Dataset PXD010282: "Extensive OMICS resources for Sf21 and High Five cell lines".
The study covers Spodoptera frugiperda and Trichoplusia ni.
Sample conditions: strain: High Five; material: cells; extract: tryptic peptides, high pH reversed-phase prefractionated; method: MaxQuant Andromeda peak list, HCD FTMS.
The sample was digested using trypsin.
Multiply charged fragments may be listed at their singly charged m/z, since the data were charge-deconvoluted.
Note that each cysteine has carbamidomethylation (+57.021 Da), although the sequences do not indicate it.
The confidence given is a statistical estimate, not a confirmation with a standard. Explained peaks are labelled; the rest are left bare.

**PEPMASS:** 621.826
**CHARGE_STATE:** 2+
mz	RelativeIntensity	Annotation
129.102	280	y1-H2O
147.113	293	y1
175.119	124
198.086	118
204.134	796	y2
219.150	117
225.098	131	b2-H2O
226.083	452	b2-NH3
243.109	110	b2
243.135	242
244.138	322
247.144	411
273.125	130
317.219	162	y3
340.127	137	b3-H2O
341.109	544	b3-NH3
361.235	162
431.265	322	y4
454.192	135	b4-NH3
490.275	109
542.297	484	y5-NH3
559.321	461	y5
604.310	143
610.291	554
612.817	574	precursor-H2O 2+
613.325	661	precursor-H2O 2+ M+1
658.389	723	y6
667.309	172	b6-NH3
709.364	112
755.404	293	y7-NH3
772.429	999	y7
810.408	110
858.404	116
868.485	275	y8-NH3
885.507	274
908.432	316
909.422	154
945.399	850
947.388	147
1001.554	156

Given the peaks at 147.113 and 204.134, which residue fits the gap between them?
That is a gap of 57.021, so it matches glycine (G) (residue mass 57.021).

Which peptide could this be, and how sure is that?
1) QNDLNVQNLGK | 99%

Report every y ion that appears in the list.
y1, y2, y3, y4, y5, y6 and y7.

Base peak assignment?
mz=772.429; ion=y7; description=the last 7 residues (NVQNLGK), charge 1+